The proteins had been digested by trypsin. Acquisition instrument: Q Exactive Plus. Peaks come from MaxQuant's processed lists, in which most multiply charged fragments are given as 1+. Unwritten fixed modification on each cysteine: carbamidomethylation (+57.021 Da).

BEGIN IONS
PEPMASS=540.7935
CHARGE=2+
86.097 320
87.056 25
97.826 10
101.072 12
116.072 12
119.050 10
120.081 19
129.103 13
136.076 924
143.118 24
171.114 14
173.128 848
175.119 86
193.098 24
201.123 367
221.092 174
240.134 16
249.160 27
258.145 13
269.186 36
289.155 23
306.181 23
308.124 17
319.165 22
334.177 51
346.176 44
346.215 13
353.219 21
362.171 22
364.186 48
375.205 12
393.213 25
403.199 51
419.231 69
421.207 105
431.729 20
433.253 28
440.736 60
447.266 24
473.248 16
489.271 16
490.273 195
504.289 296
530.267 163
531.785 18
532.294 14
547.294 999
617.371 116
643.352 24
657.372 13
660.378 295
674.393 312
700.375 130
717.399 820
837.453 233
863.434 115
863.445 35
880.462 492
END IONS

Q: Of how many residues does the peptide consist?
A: Number of residues: 10.

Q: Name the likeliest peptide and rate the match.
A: SLYGLGGSK[Carbamyl]R
Conf.: good

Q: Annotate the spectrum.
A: imm(L/I) = 86.097, imm(Y) = 136.076, internal GL-CO = 143.118, internal GL = 171.114, a2 = 173.128, y1 = 175.119, internal YG-CO = 193.098, b2 = 201.123, internal YG = 221.092, internal LYG = 334.177, b3-H2O = 346.176, y2 = 346.215, b3 = 364.186, a4 = 393.213, b4-H2O = 403.199, b4 = 421.207, y8-H2O^2 = 431.729, y3 = 433.253, y8^2 = 440.736, y4-NH3 = 473.248, y4 = 490.273, y5-NH3 = 530.267, parent-H2O^2 = 531.785, y5 = 547.294, y6-NH3 = 643.352, y6 = 660.378, y7-NH3 = 700.375, y7 = 717.399, y8-NH3 = 863.434, y8 = 880.462

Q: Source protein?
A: Keratin, type II cytoskeletal 6A (KRT6A, P02538, Homo sapiens), residues 60 to 69 (not unique: other genes encoding it, 1).